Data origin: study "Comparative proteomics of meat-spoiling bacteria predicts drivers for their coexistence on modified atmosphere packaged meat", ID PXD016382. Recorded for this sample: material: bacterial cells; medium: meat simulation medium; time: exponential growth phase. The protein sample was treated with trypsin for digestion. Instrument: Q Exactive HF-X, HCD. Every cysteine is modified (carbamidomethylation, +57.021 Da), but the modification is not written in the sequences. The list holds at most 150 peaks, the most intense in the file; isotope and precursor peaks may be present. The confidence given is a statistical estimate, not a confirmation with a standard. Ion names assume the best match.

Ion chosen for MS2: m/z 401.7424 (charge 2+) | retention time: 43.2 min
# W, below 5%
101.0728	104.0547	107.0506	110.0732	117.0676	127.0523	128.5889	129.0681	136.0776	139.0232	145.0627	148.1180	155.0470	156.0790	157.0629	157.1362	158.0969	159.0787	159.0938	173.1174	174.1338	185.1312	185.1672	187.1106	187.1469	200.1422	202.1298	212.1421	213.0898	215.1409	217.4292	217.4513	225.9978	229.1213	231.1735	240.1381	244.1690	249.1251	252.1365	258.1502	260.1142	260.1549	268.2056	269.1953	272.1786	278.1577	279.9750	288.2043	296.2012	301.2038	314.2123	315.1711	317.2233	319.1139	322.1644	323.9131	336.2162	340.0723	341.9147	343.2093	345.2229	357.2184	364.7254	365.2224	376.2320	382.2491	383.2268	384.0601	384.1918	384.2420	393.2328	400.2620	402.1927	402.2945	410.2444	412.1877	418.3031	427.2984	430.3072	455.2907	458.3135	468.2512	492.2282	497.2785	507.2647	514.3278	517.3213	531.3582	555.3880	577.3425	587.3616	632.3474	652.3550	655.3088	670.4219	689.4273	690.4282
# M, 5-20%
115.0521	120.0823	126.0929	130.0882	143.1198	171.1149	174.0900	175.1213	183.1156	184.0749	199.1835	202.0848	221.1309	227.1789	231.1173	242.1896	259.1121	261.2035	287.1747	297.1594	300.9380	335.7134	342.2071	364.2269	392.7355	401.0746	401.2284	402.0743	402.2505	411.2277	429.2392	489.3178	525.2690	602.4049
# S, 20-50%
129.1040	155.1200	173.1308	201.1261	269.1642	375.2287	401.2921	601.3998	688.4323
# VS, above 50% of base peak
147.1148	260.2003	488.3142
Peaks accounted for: y(1) +K (147.1148); y(2) +I (260.2003); y(3) +D (375.2287); y(4) +I (488.3142); y(5) +L (601.3998); y(5)(2+) (301.2038); y(6) +S (688.4323); b(2) +GG (115.0521); b(3) +S (202.0848); b(4) +L (315.1711); y(1)-H2O (129.1040); y(1)-NH3 (130.0882); y(2)-H2O (242.1896); y(3)-H2O (357.2184); y(6)-H2O (670.4219); y(6)-H2O(2+) (335.7134); y(7)-H2O(2+) (364.2269); b(3)-H2O (184.0749); b(4)-H2O (297.1594); b(5)-H2O (410.2444); b(6)-H2O (525.2690); a(3) (174.0900); a(4) (287.1747); precursor-H2O(2+) (392.7355); int(GS-CO) (117.0676); int(GS-H2O) (127.0523); int(GS) (145.0627); int(SL-CO) (173.1308); int(SL-H2O) (183.1156); int(LI-CO) (199.1835); int(SL) (201.1261); int(LI) (227.1789); int(ID) (229.1213); int(GSL-H2O) (240.1381); int(GSL) (258.1502); int(SLI-H2O) (296.2012); int(SLI) (314.2123); int(LID) (342.2071); int(SLID) (429.2392); int(LIDI) (455.2907); y(1)+i (148.1180); int(SL-CO)+i (174.1338); int(SL)+i (202.1298); y(2)+i (261.2035); y(6)-H2O(2+)+i (336.2162); int(LID)+i (343.2093); y(7)-H2O(2+)+i (364.7254); y(3)+i (376.2320); y(4)+i (489.3178); y(5)+i (602.4049)
Shortlist:
#1 GGSLIDIK: firm, 99%
Molecular formula: C35H63N9O12; Neutral mass: 801.470 Da